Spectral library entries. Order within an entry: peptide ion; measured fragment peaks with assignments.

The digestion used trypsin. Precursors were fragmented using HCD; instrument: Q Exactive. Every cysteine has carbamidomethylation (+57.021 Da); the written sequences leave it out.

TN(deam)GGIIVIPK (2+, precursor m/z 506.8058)
244.166; 100 "y2"
237.123; 53
171.077; 40
747.415; 33
129.102; 30 "y1-H2O"
217.082; 29 "b2"
189.087; 28 "a2"
440.287; 28
129.066; 26
341.219; 23 "internal GGII"
147.113; 23 "y1"
120.081; 21
136.076; 20
226.155; 16 "y2-H2O"
357.250; 16 "y3"
175.119; 14
327.203; 13
569.404; 13 "y5"
313.114; 12 "b4-H2O"
213.160; 11
130.086; 11 "y1-NH3"
228.134; 11 "internal GGI"
412.292; 11
796.528; 10 "y8"
474.303; 10
811.435; 9
343.162; 9 "internal N(deam)GGI"
456.242; 8
284.198; 8 "internal GII"
173.092; 7
426.197; 7 "b5-H2O"
456.318; 7 "y4"
145.097; 7
185.165; 7
201.087; 7
416.214; 7 "a5"
383.265; 7 "internal GIIV"
660.384; 7
331.125; 7 "b4"
313.224; 6
230.078; 6 "internal N(deam)GG"
173.056; 6
199.181; 6
285.119; 6
326.244; 6 "internal IIV"
398.202; 6
555.312; 6
187.145; 6
223.156; 6
593.327; 6
553.371; 6
192.102; 5
265.118; 5
539.284; 5 "b6-H2O"
315.165; 5
153.066; 5
543.350; 5
664.367; 5
227.177; 5
444.207; 5 "b5"
143.118; 4
127.050; 4
145.061; 4
159.091; 4
Assignment confidence: confident

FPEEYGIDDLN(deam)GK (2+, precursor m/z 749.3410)
136.076; 100 "immonium Y"
120.081; 95 "immonium F"
204.134; 88 "y2"
129.102; 84 "y1-H2O"
319.161; 73 "y3"
227.102; 64 "internal PE"
432.245; 51 "y4"
147.113; 46 "y1"
356.146; 45 "internal PEE"
217.135; 41 "a2"
199.109; 40 "internal PE-CO"
832.406; 37 "y8"
245.128; 33 "b2"
423.297; 32
1124.512; 30 "y10"
662.299; 27 "y6"
199.180; 27
995.465; 27 "y9"
130.086; 26 "y1-NH3"
186.124; 23 "y2-H2O"
228.134; 23
175.119; 22
491.225; 22
301.151; 21 "y3-H2O"
374.170; 20 "b3"
324.229; 20
169.134; 19
226.118; 18
249.159; 17
1253.593; 17
801.453; 17
1140.511; 16
416.212; 16
143.118; 16
173.128; 15
1087.552; 15
700.411; 15
200.139; 15
814.391; 15 "y8-H2O"
220.474; 14
401.167; 14 "internal GIDD"
547.270; 14 "y5"
801.064; 14
775.390; 14 "y7"
261.160; 14
414.236; 14 "y4-H2O"
201.123; 14
278.117; 13
1235.535; 13 "y11-H2O"
360.194; 13
133.061; 13
183.149; 13
301.092; 13
197.129; 13
470.471; 12
157.133; 12
332.194; 12
766.921; 12
501.333; 12
166.249; 11
461.232; 11
286.142; 11 "internal GID"
277.151; 10
396.753; 10
Assignment confidence: confident

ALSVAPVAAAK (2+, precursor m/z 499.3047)
157.134; 100 "a2"
771.376; 74
199.181; 72
129.102; 70 "y1-H2O"
143.118; 59
175.119; 48
136.076; 47
556.349; 46 "y6"
627.382; 45 "y7"
185.128; 35 "b2"
169.134; 33
714.355; 33
159.113; 30
197.129; 29
813.484; 29 "y9"
130.086; 28 "y1-NH3"
171.113; 27
254.150; 27 "b3-H2O"
147.113; 27 "y1"
228.135; 25
701.424; 25
201.105; 24
167.082; 23
884.457; 22
268.166; 22 "internal VAP"
360.226; 22 "y4"
272.136; 21
153.102; 21
227.176; 21
339.203; 20 "internal APVA"
120.081; 19
201.124; 19 "y2-NH3"
158.093; 18
456.246; 18
571.356; 18
187.108; 18
645.329; 18
255.109; 17
229.101; 17
609.341; 17
738.379; 16
483.201; 16
410.240; 15 "internal PVAAA"
244.166; 15 "a3"
829.481; 14
357.178; 14
727.447; 13
688.376; 13
141.102; 13
169.097; 12
343.144; 12
289.187; 12 "y3"
331.209; 12
240.134; 11
267.115; 11
214.102; 11
173.129; 11
218.150; 10 "y2"
183.149; 10
271.176; 10 "y3-H2O"
211.145; 10
255.147; 10
288.203; 10
272.163; 10 "b3"
Assignment confidence: confident

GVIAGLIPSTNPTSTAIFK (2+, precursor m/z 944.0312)
1263.662; 100 "y12"
511.325; 48 "b6"
398.241; 46 "b5"
483.330; 36 "a6"
370.246; 26 "a5"
129.103; 26 "a2"
409.283; 23
466.303; 23
242.150; 18 "internal IAG"
270.181; 17 "b3"
864.479; 17 "y8"
225.160; 15
813.451; 14
163.116; 13
412.253; 12
970.482; 12
299.173; 12
338.245; 11
147.113; 11 "y1"
285.157; 11
296.198; 11
316.170; 10
358.209; 10
367.234; 10
977.488; 10
1023.522; 9
978.515; 9
1376.746; 9 "y13"
493.313; 9 "b6-H2O"
353.219; 9
244.166; 9
1122.594; 9
400.182; 9 "internal PSTN"
666.380; 8 "y6"
355.234; 8 "internal IAGL"
892.439; 8
327.240; 8
1013.567; 8
217.137; 8
136.076; 8
1278.680; 8
143.118; 8
120.081; 8 "immonium F"
341.219; 7 "b4"
197.129; 7
839.393; 7
518.267; 7
596.416; 7 "a7"
384.261; 7
522.367; 7
624.410; 6 "b7"
187.071; 6
245.132; 6
127.039; 6
197.165; 6
551.369; 6
130.086; 6 "y1-NH3"
185.128; 6 "internal IA"
294.181; 6 "y2"
145.049; 6
341.181; 6
286.139; 6 "internal PST"
239.176; 6
952.474; 6
Assignment confidence: confident